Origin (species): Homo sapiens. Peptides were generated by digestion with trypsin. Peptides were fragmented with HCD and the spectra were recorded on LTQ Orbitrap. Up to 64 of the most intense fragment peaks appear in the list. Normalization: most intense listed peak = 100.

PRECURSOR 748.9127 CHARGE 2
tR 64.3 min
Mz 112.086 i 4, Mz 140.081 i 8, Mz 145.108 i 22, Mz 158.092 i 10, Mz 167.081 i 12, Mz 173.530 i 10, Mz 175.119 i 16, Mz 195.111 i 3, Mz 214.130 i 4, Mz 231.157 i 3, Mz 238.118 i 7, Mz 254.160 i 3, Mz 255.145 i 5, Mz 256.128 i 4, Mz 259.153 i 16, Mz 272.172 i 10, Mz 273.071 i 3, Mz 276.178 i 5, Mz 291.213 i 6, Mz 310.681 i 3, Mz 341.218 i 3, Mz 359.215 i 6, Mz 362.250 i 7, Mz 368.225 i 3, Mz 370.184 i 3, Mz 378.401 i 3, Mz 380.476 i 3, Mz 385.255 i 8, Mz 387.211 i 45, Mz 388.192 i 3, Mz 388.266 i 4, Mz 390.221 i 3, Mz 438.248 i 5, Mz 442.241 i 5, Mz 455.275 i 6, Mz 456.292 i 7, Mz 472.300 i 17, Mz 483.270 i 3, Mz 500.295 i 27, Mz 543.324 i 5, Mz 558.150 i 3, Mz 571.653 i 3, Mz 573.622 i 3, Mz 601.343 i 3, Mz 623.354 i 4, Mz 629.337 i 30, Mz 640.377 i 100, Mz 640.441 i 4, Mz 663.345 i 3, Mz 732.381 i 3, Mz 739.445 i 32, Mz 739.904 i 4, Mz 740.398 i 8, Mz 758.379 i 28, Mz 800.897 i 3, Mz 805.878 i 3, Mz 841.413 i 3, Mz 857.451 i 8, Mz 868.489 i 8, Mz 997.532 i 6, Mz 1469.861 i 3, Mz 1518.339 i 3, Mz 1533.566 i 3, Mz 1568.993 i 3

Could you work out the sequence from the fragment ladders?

Charge 2+ and m/z 748.9127 put the neutral mass of the precursor at 1495.811 Da.

We read the y series from the C-terminus, starting from water plus a proton (19.018):
y1 175.119: +156.101 = R
y2 272.172: +97.053 = P
y3 385.255: +113.083 = L/I
y4 456.292: +71.037 = A
y5 543.324: +87.032 = S
y6 640.377: +97.053 = P
y7 739.445: +99.068 = V
y8 868.489: +129.044 = E
y9 997.532: +129.043 = E
Interval from the last y ion to the full peptide (MH+): 499.29 = a gap, not read here

Starting from a proton (1.007), the b series reads from the N-terminus:
b1 259.153: +258.146 = N with the terminal +144.10
b2 387.211: +128.058 = Q
b3 500.295: +113.084 = L/I
b4 629.337: +129.042 = E
b5 758.379: +129.042 = E
b6 857.451: +99.072 = V

The spectrum is assigned to (itraq4)-NQLEEVPSALPR, calculated mass 1495.812 Da. The masses do not tell L from I, so that choice is not read from the ladders.

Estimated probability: 0.99
Fragment annotation: {"y6": 640.377, "b2": 387.211, "y7": 739.445, "b4": 629.337, "b5": 758.379, "b3": 500.295, "cleaved tag": 145.108, "a3": 472.300, "y1": 175.119, "b1": 259.153, "y2": 272.172, "y1-NH3": 158.092, "prec-NH3 2+": 740.398, "y8": 868.489, "b6": 857.451, "y3": 385.255, "int. PSA-H2O": 238.118, "y4": 456.292, "a2": 359.215, "y9": 997.532, "y5": 543.324, "y2-NH3": 255.145, "imm. R-NH3": 112.086, "int. PSA": 256.128, "y6-NH3": 623.354, "prec-H2O 2+": 739.904, "y3-NH3": 368.225, "b2-NH3": 370.184, "y2-H2O": 254.160, "a1": 231.157, "a4": 601.343, "b3-NH3": 483.270}